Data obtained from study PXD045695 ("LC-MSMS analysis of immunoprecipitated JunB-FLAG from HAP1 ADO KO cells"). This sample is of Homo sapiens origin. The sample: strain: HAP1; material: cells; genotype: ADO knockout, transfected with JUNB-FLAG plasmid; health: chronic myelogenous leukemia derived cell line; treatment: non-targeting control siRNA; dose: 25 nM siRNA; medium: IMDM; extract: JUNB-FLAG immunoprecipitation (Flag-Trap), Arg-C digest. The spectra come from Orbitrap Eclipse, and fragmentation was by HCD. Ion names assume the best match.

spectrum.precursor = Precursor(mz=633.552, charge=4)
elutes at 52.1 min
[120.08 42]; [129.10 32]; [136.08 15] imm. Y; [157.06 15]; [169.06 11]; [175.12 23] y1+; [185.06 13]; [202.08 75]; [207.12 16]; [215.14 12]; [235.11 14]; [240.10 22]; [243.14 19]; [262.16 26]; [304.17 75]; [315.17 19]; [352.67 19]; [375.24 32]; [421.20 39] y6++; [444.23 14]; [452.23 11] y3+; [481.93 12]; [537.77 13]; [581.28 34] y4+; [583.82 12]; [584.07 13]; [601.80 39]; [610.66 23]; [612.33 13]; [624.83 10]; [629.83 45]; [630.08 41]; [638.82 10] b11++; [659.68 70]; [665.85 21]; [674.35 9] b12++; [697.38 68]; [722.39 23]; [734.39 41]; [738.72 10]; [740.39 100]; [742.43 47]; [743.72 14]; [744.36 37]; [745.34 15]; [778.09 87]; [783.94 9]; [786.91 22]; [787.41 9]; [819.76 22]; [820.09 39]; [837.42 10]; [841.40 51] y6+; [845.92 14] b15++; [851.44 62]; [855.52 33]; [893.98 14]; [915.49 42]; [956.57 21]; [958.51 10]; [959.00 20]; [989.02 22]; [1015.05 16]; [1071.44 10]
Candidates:
* DKWDQYKGVGVALDDPYENYR [90%]
Modified residues: none
Molecular formula: C114H163N29O37
Explained intensity: 12%
Protein: Calcium homeostasis endoplasmic reticulum protein (CHERP, Q8IWX8)
Location: 878-898
Precursor neutral mass: 2530.179 Da